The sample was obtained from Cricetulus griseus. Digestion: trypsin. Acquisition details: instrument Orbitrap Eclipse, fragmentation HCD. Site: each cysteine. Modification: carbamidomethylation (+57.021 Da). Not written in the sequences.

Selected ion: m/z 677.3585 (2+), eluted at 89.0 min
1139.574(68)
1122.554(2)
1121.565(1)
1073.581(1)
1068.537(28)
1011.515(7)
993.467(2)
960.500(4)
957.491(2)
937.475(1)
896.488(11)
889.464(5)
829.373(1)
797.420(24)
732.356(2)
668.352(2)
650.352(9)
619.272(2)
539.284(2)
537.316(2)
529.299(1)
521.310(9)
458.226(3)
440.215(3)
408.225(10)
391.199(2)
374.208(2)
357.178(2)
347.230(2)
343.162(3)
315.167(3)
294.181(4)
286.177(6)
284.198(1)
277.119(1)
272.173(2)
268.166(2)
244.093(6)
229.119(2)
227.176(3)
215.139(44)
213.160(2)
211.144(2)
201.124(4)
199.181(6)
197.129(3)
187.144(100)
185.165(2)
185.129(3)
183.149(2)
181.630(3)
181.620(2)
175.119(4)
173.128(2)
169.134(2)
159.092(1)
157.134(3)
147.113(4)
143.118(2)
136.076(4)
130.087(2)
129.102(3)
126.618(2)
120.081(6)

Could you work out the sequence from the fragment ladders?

The 2+ precursor ion, m/z 677.3585, has neutral mass 1352.702 Da.

We read the y series from the C-terminus, starting from water plus a proton (19.018):
y1 147.113: +128.095 = K
y2 294.181: +147.068 = F
y3 408.225: +114.044 = N
y4 521.310: +113.085 = L/I
y5 650.352: +129.042 = E
y6 797.420: +147.068 = F
y7 896.488: +99.068 = V
y8 1011.515: +115.027 = D
y9 1068.537: +57.022 = G
y10 1139.574: +71.037 = A
The last y ion falls 214.14 short of MH+, which corresponds to tentatively L/I + T, order unknown

The b series is read from the N-terminus and starts from a proton (1.007):
b2 215.139: +214.132 = tentatively L/I + T, order unknown
b3 286.177: +71.038 = A
b5 458.226: +172.049 = tentatively D + G, order unknown

Together the steps give [214.132 Da]AGDVFELNFK, with each open stretch written as its mass. Leu and Ile weigh the same, so both are written L.

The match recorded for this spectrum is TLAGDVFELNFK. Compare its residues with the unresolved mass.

The gap of 214.132 is TL, calculated 214.132.
Total: 1352.698 Da calculated, 1352.702 Da from the precursor.

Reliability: 99%
Fragment annotation:
120.081  Imm-F
129.102  y1-H2O
130.087  y1-NH3
147.113  y1
157.134  int(LA-CO)
185.129  int(LA)
187.144  a2
197.129  b2-H2O
215.139  b2
244.093  int(AGD)
268.166  b3-H2O
277.119  int(FE)
286.177  b3
294.181  y2
343.162  int(AGDV)
357.178  int(ELN)
391.199  y3-NH3
408.225  y3
440.215  b5-H2O
458.226  b5
521.310  y4
539.284  b6-H2O
650.352  y5
668.352  parent-H2O++
797.420  y6
896.488  y7
1011.515  y8
1068.537  y9
1121.565  y10-H2O
1122.554  y10-NH3
1139.574  y10